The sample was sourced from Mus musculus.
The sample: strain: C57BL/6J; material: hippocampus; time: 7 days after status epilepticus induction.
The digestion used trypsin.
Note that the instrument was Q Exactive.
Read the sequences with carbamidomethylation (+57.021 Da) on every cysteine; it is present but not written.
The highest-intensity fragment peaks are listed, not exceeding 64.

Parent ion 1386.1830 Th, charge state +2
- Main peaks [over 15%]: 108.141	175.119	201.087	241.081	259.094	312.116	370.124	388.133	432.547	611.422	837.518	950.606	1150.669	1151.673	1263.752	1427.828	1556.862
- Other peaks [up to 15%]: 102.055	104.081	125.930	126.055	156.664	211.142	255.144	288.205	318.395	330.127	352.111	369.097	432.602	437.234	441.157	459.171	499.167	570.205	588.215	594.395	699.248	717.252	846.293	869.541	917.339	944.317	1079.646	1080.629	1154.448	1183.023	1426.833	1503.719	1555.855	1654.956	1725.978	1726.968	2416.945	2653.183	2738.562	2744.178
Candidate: EAEEEEEAEAVEYLAELPEPLLLR - 99%
Modified residues: none
Chemical formula: C122H191N27O46
Error: +2.8 ppm
Explained intensity: 75%
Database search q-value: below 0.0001
Source protein: F-box only protein 2 (Fbxo2, Q80UW2)
Position in protein: 38-61
Precursor neutral mass: 2770.351 Da
Fragment annotation: 175.119 y1, 288.205 y2, 611.422 y5, 837.518 y7, 950.606 y8, 1079.646 y9, 1150.669 y10, 1263.752 y11, 1426.833 y12, 1555.855 y13, 1654.956 y14, 1725.978 y15, 201.087 b2, 330.127 b3, 459.171 b4, 588.215 b5, 717.252 b6, 846.293 b7, 917.339 b8, 594.395 y5-NH3, 312.116 b3-H2O, 441.157 b4-H2O, 570.205 b5-H2O, 699.248 b6-H2O, 102.055 a1, 211.142 LP internal, 241.081 EE-H2O internal, 259.094 EE internal, 370.124 EEE-H2O internal, 388.133 EEE internal, 1151.673 y10 iso1, 1726.968 y15 iso1